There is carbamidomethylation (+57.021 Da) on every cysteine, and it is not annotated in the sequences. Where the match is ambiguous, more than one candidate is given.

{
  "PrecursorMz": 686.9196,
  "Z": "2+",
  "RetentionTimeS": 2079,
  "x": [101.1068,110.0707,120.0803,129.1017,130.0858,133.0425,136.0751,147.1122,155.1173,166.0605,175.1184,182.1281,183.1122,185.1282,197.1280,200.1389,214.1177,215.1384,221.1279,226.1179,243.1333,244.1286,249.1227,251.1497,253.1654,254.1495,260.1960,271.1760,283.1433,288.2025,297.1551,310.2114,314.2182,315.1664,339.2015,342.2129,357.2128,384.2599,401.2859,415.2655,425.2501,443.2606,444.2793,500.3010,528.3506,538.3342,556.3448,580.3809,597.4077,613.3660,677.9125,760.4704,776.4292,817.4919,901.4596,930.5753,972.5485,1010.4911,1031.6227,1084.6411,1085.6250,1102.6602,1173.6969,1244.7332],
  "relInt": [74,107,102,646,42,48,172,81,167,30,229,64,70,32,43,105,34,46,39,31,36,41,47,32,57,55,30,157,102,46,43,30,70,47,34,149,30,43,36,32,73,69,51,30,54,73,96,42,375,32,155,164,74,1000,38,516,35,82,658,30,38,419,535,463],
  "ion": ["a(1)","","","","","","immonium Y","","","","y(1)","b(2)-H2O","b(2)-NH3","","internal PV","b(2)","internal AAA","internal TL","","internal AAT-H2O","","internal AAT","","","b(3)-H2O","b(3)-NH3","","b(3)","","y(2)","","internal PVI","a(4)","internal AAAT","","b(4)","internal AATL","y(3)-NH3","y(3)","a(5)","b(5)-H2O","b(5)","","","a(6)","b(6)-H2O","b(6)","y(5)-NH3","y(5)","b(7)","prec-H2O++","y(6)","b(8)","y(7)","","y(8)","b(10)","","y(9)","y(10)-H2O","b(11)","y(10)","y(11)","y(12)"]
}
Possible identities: {"KAAATLGYPVIIR": 0.99}
Calculated mass: 1371.8238 Da; Error: +0.6 ppm; Share of listed intensity explained: 78%; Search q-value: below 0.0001; Measured neutral mass: 1371.825 Da

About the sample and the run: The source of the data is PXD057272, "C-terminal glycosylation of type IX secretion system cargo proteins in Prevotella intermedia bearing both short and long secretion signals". Taxonomy: Prevotella intermedia ATCC 25611 = DSM 20706. Conditions of this sample: strain: ATCC 25611; medium: brain-heart infusion and tryptic soy broth with hemin, vitamin K and cysteine; time: 24 h growth. The proteins had been digested by trypsin. The peptides were measured on Orbitrap Fusion Lumos.